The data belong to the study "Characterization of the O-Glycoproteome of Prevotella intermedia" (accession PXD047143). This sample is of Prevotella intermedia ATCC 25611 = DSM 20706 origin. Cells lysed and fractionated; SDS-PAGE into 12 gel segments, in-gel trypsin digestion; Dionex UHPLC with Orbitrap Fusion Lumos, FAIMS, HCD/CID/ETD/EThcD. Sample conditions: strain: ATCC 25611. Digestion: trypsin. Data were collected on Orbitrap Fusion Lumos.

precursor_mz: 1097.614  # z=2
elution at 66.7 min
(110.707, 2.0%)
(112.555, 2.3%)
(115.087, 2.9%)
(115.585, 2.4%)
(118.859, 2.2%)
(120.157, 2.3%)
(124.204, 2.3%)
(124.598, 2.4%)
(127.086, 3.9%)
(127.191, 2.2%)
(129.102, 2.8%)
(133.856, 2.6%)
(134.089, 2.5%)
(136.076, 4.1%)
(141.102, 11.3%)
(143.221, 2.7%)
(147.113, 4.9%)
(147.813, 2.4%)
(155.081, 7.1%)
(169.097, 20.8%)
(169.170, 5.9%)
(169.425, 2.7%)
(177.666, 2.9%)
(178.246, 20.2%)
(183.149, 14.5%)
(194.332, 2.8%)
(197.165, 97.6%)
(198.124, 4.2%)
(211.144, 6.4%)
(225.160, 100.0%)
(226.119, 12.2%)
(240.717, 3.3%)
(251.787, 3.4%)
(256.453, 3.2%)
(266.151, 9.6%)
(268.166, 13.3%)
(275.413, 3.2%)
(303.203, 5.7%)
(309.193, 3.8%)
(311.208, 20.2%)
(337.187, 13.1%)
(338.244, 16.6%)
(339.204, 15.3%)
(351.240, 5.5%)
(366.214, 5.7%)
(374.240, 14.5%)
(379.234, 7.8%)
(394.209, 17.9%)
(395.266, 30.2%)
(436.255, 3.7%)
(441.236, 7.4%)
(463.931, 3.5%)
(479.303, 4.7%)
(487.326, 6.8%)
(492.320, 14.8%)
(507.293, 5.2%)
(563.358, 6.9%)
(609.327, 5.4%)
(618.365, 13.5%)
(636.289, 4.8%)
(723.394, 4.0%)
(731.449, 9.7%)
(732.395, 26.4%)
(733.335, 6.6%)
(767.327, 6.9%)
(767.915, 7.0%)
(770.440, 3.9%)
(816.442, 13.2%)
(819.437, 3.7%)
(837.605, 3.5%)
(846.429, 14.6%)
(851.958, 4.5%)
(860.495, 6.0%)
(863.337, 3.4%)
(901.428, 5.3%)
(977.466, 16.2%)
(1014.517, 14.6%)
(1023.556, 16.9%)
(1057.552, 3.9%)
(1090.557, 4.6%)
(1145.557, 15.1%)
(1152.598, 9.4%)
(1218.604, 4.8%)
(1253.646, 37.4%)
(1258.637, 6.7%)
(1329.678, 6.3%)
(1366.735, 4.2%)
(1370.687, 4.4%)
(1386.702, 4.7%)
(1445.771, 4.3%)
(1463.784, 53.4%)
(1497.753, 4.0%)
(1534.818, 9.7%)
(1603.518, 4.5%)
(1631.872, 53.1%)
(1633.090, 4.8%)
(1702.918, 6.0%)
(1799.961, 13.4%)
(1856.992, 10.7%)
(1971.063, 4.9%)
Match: (+26.02)-VVIGPAPAPITEYELMIAGVK
P(correct): 0.85
Modifications: an acetaldehyde adduct on the N-terminus
Monoisotopic mass: 2193.2119 Da
Share of listed intensity explained: 71%
Backbone bonds with an ion: 18 of 20
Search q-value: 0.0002
Interpreted peaks: 127.09 (internal GP-CO); 129.10 (y1-H2O); 136.08 (immonium Y); 141.10 (internal PA-CO); 147.11 (y1); 155.08 (internal GP); 169.10 (internal PA); 183.15 (internal PI-CO); 197.17 (a2); 211.14 (internal PI); 225.16 (b2); 226.12 (internal GPA); 266.15 (internal PAP); 268.17 (internal IGP); 303.20 (y3); 337.19 (internal PAPA); 338.24 (b3); 339.20 (internal IGPA); 374.24 (y4); 379.23 (internal PAPI); 395.27 (b4); 441.24 (internal PITE); 487.33 (y5); 492.32 (b5); 563.36 (b6); 609.33 (internal PAPITE); 618.37 (y6); 723.39 (y13-H2O(2+)); 731.45 (b8); 732.40 (y13(2+)); 767.92 (y14(2+)); 816.44 (y15(2+)); 851.96 (y16(2+)); 860.50 (y8); 1023.56 (y9); 1152.60 (y10); 1253.65 (y11); 1366.74 (y12); 1445.77 (b14-H2O); 1463.78 (b14); 1534.82 (y14); 1631.87 (y15); 1702.92 (y16); 1799.96 (y17); 1856.99 (y18)